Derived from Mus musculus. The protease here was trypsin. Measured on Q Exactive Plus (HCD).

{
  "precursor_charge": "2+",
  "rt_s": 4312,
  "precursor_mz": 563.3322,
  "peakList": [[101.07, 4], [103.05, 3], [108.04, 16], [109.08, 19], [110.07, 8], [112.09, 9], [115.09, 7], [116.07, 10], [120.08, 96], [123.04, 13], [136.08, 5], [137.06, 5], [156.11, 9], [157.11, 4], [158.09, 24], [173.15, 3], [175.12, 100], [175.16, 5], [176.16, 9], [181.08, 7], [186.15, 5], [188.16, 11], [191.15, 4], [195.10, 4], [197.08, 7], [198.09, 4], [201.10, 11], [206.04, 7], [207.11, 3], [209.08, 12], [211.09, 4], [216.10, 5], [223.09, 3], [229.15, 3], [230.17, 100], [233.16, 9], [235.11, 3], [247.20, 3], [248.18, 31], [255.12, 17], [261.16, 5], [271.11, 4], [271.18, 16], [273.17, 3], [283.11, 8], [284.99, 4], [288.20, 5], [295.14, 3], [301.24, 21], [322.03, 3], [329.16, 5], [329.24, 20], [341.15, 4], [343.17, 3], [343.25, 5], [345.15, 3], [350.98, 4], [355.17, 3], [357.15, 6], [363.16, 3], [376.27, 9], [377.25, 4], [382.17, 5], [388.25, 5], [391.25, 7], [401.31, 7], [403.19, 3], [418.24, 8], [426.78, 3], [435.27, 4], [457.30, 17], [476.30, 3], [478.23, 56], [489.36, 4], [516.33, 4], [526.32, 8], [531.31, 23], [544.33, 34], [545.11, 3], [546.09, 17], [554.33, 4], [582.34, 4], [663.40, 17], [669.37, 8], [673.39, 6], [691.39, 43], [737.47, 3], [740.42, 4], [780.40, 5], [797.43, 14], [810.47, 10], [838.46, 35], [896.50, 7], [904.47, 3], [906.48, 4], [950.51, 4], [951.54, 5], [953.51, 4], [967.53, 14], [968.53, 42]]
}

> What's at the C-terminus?
R, arginine.

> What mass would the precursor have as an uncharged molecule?
The value is 1124.650 Da, the product of (m/z − 1.00728) and 2.

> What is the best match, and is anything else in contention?
[+229.1629]-VQSFFLR (prob. 0.99)

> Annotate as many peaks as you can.
101.07: imm. Q, 112.09: imm. R-NH3, 120.08: imm. F, 157.11: y1-H2O, 158.09: y1-NH3, 175.12: y1, 198.09: int QS-H2O, 207.11: int SF-CO, 216.10: int QS, 230.17: intact tag, 233.16: int FL-CO, 235.11: int SF, 261.16: int FL, 271.18: y2-NH3, 288.20: y2, 295.14: int FF, 301.24: a1, 329.24: b1, 345.15: int QSF-H2O, 363.16: int QSF, 382.17: int SFF, 418.24: y3-NH3, 435.27: y3, 457.30: b2, 516.33: a3, 526.32: b3-H2O, 544.33: b3, 554.33: precursor-H2O 2+, 582.34: y4, 663.40: a4, 669.37: y5, 673.39: b4-H2O, 691.39: b4, 780.40: y6-NH3, 797.43: y6, 810.47: a5, 838.46: b5, 951.54: b6

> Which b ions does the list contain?
b1, b2, b3, b4, b5 and b6.

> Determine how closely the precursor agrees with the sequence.
Calculation gives m/z 563.3345, hence an error of -4.1 ppm.

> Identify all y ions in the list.
y1, y2, y3, y4, y5 and y6.

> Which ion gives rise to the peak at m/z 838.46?
What appears at m/z 838.46 is b5, namely the first 5 residues (VQSFF), charge 1+.